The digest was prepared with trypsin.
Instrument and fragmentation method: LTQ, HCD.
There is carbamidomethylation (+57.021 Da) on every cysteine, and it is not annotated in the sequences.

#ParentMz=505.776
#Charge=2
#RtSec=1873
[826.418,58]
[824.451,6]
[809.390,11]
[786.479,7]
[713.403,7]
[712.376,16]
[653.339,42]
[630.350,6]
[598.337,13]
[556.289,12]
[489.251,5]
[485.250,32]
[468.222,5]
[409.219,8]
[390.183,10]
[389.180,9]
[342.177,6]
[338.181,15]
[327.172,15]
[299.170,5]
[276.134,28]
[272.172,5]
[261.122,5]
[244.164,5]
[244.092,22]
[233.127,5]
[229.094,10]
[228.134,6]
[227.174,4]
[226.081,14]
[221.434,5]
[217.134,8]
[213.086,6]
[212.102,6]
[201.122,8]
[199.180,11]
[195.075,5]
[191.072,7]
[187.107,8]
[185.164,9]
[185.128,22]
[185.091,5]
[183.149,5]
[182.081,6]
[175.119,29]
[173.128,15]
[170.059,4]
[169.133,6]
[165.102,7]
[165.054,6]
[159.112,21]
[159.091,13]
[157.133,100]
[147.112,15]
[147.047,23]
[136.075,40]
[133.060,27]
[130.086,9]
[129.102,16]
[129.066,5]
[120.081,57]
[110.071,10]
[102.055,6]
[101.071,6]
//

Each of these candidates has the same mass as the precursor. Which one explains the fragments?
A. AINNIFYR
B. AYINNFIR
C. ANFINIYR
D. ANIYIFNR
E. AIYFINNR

A; AINNIFYR. b and y ions with a match: 8 for A, 1 for B, 2 for C, 3 for D and 3 for E.

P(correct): 99%
Interpreted peaks: 120.081 immonium F, 136.075 immonium Y, 157.133 a2+, 175.119 y1+, 185.128 b2+, 228.134 int. IN, 229.094 int. NN, 299.170 b3+, 338.181 y2+, 342.177 int. INN, 468.222 y3-NH3+, 485.250 y3+, 598.337 y4+, 712.376 y5+, 809.390 y6-NH3+, 826.418 y6+